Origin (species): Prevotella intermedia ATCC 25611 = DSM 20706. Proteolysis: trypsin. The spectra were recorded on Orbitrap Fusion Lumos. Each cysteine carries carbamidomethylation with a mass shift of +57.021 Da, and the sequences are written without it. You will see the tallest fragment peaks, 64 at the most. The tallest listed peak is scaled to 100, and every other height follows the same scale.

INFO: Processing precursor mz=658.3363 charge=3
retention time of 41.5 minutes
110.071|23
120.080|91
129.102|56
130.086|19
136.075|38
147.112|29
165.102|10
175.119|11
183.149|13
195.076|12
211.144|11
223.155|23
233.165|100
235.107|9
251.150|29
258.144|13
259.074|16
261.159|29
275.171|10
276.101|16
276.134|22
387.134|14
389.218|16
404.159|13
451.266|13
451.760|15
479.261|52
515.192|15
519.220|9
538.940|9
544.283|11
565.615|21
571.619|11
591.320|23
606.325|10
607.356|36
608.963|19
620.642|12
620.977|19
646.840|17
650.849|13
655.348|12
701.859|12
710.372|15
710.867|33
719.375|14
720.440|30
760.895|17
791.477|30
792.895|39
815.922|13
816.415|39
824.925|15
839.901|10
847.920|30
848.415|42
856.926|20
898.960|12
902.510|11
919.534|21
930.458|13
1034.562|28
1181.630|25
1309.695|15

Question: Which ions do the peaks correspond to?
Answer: 120.080 F immonium, 129.102 y1-H2O, 130.086 y1-NH3, 147.112 y1, 233.165 a2, 258.144 y2-NH3, 261.159 b2, 275.171 y2, 276.101 internal QM[+15.9949], 276.134 internal FQ, 389.218 b3, 404.159 internal QM[+15.9949]Q, 451.760 y8-NH3(2+), 479.261 y4, 519.220 internal QQFD, 571.619 y14(3+), 591.320 y10(2+), 607.356 y5, 620.642 y15(3+), 620.977 y15(3+) isotope, 646.840 y11-NH3(2+), 655.348 y11(2+), 710.372 y12-H2O(2+), 710.867 y12-NH3(2+), 719.375 y12(2+), 720.440 y6, 760.895 y13-CH4SO(2+), 791.477 y7, 792.895 y13(2+), 824.925 y14-CH4SO(2+), 847.920 y14-H2O(2+), 848.415 y14-NH3(2+), 856.926 y14(2+), 902.510 y8-NH3, 919.534 y8, 930.458 y15(2+), 1034.562 y9, 1181.630 y10, 1309.695 y11

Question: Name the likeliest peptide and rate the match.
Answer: LFQM[+15.9949]QQFDQALKGFQK
Assignment confidence: 99%